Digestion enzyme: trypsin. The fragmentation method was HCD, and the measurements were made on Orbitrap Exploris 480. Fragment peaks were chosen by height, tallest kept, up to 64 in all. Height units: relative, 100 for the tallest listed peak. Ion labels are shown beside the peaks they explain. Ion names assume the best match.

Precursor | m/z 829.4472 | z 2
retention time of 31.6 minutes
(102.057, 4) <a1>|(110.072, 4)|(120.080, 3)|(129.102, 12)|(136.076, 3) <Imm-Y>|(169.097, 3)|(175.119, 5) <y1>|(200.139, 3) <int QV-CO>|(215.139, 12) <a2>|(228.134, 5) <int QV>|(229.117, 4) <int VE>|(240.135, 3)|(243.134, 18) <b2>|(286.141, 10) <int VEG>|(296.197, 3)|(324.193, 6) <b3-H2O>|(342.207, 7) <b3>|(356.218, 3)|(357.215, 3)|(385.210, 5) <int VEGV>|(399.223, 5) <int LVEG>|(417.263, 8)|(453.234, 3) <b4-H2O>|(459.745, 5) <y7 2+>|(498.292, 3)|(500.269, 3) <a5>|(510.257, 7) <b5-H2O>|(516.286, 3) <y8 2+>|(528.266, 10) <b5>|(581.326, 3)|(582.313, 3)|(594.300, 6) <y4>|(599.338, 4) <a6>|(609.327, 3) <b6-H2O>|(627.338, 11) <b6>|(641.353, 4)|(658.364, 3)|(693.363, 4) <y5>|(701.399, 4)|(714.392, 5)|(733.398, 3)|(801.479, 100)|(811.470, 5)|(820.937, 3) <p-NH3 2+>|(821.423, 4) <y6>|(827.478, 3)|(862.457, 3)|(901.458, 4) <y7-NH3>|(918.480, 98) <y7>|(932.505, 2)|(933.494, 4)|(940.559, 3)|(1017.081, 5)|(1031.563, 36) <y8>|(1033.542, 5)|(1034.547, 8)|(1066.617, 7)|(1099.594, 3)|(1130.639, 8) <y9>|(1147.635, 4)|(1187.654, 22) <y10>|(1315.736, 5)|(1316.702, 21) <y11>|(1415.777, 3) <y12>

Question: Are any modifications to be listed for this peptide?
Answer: No modifications to list.

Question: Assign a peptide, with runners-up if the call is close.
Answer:
  ELVEGVLPQVQQYR (0.99)

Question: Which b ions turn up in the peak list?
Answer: b2, b3, b5 and b6.